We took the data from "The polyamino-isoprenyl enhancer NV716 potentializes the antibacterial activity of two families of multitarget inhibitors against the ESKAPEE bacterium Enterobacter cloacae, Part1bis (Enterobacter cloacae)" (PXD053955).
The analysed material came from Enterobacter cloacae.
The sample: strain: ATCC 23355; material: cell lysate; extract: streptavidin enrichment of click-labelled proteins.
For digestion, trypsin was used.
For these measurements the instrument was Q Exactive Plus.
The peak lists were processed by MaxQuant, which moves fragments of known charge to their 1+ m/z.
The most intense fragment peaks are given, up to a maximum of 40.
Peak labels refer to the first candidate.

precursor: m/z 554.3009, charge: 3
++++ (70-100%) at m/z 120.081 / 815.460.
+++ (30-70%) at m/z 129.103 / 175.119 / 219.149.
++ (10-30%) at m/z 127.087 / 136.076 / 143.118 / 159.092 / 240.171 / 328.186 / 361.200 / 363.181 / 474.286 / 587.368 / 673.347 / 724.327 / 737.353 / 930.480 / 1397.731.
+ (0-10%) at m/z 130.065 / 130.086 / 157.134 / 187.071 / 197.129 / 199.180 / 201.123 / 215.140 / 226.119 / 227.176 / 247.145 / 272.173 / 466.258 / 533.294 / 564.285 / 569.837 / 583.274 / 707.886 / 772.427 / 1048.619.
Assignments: 120.08 (immonium F) | 159.09 (immonium W) | 175.12 (y1) | 199.18 (internal LI-CO) | 219.15 (a2) | 227.18 (internal LI) | 247.15 (b2) | 361.20 (y2) | 474.29 (y3) | 587.37 (y4) | 707.89 (y11(2+)) | 815.46 (y6) | 930.48 (y7) | 1397.73 (y11-NH3)
Suggested sequence: FVQDLKDPMLIWR
Est. probability: 99%
PTMs: none
Monoisotopic mass: 1659.8807 Da
Mass error: +0.1 ppm
Cleavages seen: 7 of 12
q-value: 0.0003
Stretches of unproven order: F1-V2, Q3-K6, P8-M9